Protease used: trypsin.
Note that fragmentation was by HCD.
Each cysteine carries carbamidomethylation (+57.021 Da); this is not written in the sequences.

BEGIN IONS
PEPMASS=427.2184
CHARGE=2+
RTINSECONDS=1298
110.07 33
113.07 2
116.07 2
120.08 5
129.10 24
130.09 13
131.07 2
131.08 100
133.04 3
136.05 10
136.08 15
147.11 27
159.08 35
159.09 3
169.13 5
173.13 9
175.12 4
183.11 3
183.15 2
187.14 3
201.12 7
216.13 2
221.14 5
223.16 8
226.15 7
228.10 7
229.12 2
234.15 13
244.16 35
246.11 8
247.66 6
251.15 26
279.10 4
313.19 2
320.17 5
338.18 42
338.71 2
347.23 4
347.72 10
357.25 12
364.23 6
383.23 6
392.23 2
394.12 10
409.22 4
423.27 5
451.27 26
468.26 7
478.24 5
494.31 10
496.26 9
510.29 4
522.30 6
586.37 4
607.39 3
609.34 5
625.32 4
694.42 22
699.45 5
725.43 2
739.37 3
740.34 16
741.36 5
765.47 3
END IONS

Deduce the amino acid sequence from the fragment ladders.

The neutral mass is 852.422 Da for the 2+ precursor at m/z 427.2184.

y ions read from the C-terminal end; the starting point is water plus a proton (19.018):
y1 147.11: +128.09 = K
y2 234.15: +87.04 = S
y3 347.23: +113.08 = L/I
y4 510.29: +163.06 = Y
y5 625.32: +115.03 = D
y6 740.34: +115.02 = D
Delta mass, final y ion to intact peptide (MH+): 113.09 = L/I

IDDYLSK, calculated mass 852.423 Da, is the peptide that was matched. The ladders do not distinguish L from I.

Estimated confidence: highly likely, 85%
Competing matches: DYDLISK [less likely, 10%]
Fragment annotation under the best match:
129.10 y1-H2O
130.09 y1-NH3
136.08 immonium Y
147.11 y1
201.12 a2
216.13 y2-H2O
229.12 b2
234.15 y2
347.23 y3
510.29 y4
625.32 y5
740.34 y6
Looks chimeric with: SASLHLPK, charge 2, m/z 426.75; its peaks: b2 159.08, y2 244.16, b3 246.11, y3 357.25, y4 494.31, y5 607.39, y6 694.42